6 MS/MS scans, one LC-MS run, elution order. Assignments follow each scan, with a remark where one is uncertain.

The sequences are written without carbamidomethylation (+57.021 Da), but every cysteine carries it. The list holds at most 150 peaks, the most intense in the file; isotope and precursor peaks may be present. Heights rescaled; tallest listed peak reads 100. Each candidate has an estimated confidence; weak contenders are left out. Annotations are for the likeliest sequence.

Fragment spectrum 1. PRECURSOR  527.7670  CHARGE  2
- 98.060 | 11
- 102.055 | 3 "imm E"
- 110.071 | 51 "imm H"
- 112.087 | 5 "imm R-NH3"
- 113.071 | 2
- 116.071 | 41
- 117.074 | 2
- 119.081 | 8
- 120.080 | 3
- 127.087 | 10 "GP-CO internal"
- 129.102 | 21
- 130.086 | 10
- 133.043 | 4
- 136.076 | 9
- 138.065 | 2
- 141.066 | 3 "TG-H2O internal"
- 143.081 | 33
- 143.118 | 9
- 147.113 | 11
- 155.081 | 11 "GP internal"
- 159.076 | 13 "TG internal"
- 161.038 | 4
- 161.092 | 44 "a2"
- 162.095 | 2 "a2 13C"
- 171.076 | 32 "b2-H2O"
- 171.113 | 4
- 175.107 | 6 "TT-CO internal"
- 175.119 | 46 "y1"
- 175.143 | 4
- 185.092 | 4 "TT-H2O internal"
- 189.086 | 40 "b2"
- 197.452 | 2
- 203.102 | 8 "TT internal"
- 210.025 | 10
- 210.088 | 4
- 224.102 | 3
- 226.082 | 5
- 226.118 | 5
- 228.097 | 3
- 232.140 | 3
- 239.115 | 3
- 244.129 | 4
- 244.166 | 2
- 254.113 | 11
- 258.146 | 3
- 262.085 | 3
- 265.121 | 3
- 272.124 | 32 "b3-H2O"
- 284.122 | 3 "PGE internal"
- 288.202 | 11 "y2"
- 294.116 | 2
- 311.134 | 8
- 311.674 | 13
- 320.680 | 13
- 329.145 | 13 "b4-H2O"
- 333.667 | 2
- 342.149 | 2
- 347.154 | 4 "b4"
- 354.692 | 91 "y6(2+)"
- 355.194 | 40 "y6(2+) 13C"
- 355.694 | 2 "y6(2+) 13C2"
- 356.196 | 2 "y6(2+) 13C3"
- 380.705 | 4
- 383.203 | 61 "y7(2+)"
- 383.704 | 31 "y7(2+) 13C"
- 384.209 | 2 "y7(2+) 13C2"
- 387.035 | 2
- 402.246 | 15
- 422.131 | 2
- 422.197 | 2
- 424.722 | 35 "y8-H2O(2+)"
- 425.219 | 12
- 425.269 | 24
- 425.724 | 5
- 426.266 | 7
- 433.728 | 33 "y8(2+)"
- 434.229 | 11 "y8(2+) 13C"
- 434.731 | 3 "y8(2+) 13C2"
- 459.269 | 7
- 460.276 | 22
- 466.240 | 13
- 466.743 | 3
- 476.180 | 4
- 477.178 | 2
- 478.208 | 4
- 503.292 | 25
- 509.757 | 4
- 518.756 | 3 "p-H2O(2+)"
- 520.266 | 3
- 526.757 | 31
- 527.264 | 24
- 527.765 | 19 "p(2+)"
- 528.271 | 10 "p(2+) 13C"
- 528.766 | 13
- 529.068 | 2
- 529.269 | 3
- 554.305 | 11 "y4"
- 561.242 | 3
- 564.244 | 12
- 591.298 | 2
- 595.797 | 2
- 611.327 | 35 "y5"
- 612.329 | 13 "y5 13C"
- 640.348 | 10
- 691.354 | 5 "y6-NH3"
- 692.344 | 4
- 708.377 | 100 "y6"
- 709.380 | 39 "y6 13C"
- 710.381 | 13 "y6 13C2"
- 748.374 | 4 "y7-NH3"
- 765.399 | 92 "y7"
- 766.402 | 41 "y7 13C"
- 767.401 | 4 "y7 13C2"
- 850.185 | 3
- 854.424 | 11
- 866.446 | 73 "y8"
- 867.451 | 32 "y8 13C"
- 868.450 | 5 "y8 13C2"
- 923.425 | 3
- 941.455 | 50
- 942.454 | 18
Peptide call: STTGPGEHLR
Chance of being right: 0.99
Calculated monoisotopic mass: 1053.5203 Da
Bond coverage: 7 of 9
Taxon: Homo sapiens

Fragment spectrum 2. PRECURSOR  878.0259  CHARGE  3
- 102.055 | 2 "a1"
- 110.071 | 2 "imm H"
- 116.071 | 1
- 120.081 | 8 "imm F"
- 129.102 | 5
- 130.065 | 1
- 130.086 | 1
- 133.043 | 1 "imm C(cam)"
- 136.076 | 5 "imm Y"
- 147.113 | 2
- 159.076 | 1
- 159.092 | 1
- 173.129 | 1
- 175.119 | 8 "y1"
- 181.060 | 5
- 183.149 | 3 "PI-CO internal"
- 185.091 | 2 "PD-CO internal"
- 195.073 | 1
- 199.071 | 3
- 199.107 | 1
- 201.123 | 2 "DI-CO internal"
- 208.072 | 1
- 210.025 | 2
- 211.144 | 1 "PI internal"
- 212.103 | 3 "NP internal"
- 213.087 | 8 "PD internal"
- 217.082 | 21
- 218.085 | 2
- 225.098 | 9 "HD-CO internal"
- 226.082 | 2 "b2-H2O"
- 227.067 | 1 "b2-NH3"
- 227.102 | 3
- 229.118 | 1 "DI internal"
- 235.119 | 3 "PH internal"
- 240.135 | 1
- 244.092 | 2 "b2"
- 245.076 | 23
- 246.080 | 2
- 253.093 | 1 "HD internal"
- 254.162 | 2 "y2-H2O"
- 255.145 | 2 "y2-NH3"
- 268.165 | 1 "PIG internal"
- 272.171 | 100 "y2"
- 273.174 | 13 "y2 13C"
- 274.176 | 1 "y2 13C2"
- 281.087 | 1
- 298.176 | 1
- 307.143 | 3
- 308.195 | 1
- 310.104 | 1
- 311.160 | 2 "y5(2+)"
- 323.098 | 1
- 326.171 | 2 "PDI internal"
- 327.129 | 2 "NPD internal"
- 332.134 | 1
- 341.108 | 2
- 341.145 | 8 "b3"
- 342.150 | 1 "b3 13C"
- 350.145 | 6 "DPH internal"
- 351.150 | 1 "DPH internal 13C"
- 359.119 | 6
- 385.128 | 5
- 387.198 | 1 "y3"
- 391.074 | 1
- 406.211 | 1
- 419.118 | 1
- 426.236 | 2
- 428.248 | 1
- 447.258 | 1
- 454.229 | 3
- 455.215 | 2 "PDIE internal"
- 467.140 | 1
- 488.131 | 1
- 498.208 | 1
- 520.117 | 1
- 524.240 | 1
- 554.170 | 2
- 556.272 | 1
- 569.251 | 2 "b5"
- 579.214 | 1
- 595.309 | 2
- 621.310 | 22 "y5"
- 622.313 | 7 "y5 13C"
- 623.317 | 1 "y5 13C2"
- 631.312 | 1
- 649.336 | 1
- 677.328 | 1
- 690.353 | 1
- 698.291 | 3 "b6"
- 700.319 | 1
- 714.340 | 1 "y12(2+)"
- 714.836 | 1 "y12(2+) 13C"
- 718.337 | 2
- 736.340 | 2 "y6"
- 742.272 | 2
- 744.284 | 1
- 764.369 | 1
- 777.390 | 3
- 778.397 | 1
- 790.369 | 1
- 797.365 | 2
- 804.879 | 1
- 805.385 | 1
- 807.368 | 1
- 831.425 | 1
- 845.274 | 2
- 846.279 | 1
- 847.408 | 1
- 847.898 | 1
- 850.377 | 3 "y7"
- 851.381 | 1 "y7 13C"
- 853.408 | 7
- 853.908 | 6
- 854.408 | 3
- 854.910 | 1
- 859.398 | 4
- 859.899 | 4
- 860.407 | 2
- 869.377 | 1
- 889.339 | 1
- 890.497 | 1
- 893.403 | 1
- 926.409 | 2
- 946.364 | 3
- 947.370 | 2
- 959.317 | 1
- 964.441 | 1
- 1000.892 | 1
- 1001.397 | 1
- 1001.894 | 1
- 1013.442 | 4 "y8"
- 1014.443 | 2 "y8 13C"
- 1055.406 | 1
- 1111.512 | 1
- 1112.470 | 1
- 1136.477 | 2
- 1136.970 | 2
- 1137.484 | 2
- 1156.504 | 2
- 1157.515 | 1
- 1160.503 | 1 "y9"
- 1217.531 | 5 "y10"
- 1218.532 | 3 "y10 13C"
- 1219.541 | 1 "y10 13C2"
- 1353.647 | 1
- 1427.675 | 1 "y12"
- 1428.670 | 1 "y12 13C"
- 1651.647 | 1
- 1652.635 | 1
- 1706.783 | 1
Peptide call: ENPDIECADCPIGFYNDPHDPR selected as M+1
Chance of being right: 0.55
Could also be: EN(deam)PDIECADCPIGFYNDPHDPR (0.35)
Either deamidation, or the instrument picked a heavier isotope.
Taxon: Homo sapiens

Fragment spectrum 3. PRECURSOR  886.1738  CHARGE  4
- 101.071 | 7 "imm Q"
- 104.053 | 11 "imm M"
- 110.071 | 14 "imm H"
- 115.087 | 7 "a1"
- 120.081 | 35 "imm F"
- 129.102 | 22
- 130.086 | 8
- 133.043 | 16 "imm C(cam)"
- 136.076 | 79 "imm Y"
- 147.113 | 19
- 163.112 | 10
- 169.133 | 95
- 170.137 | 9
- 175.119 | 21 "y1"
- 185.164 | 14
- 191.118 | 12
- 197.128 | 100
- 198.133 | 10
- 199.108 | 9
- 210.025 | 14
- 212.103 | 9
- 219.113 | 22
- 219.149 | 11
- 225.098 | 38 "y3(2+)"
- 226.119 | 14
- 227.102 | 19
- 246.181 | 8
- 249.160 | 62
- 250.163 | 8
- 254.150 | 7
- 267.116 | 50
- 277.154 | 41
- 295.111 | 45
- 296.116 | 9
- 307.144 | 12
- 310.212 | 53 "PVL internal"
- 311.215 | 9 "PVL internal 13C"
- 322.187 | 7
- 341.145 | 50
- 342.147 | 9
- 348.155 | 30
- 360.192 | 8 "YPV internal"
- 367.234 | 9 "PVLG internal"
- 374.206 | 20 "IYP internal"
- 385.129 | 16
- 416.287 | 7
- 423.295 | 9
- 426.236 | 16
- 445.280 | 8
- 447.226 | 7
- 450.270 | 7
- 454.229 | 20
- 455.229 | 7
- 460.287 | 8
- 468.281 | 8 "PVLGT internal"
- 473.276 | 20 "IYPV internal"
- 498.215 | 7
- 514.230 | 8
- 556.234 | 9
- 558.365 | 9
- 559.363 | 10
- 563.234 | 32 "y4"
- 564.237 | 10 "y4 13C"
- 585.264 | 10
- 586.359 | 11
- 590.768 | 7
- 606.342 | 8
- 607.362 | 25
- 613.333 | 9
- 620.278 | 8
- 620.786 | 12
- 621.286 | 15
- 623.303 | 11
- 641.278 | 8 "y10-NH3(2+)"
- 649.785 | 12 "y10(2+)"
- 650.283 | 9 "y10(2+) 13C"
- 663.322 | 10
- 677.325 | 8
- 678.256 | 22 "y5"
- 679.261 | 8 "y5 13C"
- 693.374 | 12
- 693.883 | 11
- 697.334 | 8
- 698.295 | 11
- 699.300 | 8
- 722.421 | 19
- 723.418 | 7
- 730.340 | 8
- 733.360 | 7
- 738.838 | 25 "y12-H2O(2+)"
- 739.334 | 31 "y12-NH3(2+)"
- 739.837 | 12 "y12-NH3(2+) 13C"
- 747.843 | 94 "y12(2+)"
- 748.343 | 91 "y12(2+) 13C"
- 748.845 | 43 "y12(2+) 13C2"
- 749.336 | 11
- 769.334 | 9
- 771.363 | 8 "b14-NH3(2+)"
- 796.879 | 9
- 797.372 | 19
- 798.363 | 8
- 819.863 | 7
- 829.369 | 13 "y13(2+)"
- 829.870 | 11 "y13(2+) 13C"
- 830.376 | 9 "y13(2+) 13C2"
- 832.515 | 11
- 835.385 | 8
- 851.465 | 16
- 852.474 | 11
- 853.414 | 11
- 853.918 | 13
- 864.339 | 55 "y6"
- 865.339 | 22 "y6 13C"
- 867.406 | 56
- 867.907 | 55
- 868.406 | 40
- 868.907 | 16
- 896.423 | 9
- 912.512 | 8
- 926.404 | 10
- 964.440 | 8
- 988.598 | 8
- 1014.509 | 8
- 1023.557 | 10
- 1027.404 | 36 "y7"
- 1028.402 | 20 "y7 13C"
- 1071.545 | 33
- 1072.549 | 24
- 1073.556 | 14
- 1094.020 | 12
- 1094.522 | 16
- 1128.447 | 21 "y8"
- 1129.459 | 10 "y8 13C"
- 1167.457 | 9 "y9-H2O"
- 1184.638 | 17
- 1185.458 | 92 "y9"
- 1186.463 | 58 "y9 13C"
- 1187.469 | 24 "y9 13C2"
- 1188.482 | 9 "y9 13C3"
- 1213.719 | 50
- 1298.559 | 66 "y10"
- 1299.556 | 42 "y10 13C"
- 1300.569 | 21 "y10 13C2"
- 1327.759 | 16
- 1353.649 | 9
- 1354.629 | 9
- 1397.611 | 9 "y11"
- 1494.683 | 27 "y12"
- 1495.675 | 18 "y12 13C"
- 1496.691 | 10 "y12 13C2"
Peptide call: (carb)-VPPPFPPIQGCMHGGRIYPVLGTYWDNCNR
Chance of being right: 0.90
Calculated monoisotopic mass: 3540.6642 Da
Bond coverage: 12 of 29
Taxon: Homo sapiens

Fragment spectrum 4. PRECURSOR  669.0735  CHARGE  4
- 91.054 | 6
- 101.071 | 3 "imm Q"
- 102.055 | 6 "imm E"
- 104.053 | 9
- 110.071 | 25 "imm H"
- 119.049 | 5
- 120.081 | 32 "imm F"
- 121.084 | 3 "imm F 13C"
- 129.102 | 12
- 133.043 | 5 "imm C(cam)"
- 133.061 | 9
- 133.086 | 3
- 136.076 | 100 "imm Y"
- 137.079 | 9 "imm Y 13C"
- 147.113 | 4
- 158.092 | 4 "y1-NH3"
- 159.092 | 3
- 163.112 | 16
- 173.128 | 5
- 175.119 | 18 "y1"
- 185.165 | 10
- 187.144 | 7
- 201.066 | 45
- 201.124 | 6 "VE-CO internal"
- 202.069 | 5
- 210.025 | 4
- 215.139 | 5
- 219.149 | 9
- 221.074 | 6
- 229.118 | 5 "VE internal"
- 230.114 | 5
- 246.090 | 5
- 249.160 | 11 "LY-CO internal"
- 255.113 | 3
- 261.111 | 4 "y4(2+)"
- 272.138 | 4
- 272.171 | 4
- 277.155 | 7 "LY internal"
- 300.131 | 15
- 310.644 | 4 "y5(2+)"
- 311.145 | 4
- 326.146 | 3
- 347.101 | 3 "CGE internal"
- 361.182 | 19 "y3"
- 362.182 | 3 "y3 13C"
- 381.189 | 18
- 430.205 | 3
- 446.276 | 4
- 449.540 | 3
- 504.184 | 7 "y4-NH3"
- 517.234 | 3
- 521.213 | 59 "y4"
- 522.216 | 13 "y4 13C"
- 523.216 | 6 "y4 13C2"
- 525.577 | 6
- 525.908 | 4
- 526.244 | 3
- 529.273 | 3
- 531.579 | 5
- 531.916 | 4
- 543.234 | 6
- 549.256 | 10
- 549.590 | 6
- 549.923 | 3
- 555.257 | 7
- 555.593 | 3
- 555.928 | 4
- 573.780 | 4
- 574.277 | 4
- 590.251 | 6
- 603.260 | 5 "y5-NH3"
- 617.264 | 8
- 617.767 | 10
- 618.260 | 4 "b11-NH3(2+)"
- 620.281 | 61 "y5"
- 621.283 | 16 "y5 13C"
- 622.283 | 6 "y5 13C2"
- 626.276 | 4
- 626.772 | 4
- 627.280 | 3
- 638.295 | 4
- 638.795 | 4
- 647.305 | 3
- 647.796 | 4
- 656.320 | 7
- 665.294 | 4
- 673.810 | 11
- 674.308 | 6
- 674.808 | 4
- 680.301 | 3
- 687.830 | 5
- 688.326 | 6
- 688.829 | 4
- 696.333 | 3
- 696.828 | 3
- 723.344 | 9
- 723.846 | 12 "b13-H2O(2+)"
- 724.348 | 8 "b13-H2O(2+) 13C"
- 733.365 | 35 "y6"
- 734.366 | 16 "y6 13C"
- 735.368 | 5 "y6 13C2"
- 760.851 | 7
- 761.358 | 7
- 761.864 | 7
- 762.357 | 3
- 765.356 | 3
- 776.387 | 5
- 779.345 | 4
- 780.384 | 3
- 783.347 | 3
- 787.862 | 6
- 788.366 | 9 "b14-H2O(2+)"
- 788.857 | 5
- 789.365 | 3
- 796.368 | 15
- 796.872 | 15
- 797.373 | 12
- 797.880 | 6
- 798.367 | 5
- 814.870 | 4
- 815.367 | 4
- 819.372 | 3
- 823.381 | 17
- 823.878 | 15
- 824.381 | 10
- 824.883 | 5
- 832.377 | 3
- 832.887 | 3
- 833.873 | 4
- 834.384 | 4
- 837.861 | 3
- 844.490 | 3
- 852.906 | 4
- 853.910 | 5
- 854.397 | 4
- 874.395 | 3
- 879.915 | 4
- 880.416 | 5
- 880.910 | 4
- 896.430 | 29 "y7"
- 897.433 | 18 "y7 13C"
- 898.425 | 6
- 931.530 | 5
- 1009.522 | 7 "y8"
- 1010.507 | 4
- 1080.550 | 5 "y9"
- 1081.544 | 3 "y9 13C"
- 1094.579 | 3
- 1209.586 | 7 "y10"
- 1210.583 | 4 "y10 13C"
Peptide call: AFVN(deam)QHLCGSHLVEALYLVCGER
Chance of being right: 0.45
Could also be: AFVNQ(deam)HLCGSHLVEALYLVCGER (0.30); AFVNQHLCGSHLVEALYLVCGER selected as M+1 (0.15)

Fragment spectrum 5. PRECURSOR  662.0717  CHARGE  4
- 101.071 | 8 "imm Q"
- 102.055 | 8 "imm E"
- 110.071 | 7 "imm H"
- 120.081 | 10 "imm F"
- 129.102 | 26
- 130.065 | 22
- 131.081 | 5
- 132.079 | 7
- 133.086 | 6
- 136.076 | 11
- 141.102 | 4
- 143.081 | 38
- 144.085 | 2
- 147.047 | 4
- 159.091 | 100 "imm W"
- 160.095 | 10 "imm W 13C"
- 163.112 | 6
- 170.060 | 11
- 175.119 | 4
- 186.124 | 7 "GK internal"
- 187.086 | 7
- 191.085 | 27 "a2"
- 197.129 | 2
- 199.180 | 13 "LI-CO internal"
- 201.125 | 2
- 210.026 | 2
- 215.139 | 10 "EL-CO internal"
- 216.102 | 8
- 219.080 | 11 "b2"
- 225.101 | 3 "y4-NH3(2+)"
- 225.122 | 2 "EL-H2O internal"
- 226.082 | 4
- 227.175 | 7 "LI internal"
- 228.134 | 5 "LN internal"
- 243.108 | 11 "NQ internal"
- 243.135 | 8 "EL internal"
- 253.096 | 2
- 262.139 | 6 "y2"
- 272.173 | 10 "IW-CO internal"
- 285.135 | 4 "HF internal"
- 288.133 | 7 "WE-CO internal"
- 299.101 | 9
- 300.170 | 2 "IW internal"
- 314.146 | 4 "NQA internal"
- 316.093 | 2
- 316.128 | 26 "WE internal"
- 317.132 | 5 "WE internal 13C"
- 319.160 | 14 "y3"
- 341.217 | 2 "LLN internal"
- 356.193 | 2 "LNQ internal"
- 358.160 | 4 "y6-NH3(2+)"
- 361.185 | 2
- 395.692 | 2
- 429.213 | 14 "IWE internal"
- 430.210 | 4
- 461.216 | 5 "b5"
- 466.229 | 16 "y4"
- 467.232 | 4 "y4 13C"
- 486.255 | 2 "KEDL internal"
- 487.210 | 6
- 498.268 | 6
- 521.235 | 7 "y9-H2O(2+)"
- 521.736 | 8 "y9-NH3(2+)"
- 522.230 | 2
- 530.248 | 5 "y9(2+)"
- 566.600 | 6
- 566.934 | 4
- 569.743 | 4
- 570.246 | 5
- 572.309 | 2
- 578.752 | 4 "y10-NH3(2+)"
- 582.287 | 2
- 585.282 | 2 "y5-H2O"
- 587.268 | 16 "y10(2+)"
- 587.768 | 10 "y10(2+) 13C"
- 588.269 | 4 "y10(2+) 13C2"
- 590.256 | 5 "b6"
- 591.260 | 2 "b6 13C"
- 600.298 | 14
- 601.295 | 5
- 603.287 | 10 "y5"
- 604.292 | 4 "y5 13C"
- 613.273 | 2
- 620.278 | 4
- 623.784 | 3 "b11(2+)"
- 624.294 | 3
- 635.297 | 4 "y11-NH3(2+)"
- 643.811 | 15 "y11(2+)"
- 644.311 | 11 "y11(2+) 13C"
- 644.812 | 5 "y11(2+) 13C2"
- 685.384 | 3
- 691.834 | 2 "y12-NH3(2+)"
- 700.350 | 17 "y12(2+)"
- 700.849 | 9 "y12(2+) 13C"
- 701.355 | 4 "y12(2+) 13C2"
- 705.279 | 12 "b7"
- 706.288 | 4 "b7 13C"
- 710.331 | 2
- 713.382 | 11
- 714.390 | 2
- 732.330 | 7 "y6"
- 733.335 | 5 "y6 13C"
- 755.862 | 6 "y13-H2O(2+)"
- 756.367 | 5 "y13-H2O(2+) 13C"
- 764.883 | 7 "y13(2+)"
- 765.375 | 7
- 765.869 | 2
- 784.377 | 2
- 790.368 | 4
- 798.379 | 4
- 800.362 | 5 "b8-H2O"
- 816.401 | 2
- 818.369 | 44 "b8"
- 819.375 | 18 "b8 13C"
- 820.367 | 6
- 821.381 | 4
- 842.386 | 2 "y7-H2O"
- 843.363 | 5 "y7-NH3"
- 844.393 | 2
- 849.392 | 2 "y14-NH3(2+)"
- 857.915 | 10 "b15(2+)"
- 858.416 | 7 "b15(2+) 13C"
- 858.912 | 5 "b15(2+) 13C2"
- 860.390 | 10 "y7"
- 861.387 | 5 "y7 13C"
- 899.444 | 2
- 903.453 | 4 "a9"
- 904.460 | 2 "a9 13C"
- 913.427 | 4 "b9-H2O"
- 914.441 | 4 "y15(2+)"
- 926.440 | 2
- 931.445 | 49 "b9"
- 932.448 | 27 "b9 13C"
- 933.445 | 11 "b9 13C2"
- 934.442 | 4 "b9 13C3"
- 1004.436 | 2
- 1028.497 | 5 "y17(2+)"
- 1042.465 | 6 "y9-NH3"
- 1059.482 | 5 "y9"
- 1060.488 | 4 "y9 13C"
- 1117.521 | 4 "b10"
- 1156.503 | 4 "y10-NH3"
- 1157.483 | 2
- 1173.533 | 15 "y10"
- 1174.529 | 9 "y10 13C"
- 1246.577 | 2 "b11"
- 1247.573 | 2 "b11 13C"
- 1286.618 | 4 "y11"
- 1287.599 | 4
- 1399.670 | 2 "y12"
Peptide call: SMGGKEDLIWELLNQAQEHFGKD
Chance of being right: 0.99
Calculated monoisotopic mass: 2644.2592 Da
Bond coverage: 18 of 22
Taxon: Homo sapiens

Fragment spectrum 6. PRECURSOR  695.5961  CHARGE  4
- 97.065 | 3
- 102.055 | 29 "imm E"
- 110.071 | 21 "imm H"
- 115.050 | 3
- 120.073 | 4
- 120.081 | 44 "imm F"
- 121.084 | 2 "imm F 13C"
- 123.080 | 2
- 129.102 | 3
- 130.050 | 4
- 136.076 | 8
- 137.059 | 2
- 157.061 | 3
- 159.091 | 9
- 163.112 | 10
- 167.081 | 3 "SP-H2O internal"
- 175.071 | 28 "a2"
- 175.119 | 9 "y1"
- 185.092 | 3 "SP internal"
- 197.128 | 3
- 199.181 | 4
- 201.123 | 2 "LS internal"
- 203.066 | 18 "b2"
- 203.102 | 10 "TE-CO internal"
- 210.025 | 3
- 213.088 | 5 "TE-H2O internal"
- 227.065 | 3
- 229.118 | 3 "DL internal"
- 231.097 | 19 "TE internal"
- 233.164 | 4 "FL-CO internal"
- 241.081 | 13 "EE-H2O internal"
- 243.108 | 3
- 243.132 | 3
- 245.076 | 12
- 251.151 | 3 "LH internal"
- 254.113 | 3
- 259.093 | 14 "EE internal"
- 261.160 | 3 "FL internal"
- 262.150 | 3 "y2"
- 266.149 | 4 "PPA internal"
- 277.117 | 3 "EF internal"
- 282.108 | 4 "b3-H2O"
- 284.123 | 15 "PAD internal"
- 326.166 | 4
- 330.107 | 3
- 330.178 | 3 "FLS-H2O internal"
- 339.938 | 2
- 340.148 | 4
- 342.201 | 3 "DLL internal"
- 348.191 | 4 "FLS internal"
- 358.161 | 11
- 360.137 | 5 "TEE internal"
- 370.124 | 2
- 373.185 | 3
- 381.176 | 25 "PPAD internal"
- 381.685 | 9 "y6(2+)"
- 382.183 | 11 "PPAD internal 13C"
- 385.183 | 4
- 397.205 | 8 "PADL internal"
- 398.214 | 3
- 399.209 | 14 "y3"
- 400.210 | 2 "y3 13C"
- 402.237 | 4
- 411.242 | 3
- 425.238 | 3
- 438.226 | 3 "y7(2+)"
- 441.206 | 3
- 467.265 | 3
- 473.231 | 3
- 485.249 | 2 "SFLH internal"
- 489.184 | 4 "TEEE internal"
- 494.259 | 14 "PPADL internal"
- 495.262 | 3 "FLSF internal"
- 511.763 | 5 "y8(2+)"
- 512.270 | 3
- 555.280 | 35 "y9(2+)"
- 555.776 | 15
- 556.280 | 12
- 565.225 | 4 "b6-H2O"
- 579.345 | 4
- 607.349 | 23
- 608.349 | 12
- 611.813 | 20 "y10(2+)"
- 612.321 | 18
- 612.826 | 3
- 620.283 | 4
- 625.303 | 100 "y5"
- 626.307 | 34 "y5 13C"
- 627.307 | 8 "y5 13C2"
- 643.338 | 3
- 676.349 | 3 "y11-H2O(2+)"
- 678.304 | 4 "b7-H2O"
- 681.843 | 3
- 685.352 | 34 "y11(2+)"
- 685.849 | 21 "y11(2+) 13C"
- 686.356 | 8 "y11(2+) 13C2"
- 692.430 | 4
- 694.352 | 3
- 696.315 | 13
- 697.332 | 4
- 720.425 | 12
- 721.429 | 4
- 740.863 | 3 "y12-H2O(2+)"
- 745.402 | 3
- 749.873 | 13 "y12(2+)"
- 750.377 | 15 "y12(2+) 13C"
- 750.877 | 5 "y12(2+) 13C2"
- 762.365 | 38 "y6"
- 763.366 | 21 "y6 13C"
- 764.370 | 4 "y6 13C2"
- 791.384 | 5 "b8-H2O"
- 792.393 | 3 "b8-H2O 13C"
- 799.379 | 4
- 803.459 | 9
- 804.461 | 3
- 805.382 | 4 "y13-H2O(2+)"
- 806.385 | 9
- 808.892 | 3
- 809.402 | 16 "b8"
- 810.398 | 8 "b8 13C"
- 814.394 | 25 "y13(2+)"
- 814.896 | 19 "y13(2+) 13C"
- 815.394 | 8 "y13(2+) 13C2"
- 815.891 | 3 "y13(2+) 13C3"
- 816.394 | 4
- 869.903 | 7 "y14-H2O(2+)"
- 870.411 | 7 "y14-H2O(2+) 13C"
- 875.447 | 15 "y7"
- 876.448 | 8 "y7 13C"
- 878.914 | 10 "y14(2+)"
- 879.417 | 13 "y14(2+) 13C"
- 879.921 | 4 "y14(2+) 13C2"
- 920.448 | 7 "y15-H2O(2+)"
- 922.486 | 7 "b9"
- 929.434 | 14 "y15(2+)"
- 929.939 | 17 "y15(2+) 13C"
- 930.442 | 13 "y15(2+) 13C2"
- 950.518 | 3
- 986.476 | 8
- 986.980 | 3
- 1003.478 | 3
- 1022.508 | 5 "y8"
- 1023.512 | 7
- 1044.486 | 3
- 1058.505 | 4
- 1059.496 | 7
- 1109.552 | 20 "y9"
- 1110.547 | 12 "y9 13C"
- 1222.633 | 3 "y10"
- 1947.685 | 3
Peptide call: DSPPADLLLTEEEFLSFLHPEHSR
Chance of being right: 0.99
Calculated monoisotopic mass: 2778.3501 Da
Bond coverage: 16 of 23
Taxon: Homo sapiens

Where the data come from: This sample is of Homo sapiens origin. Fragmentation was done with HCD.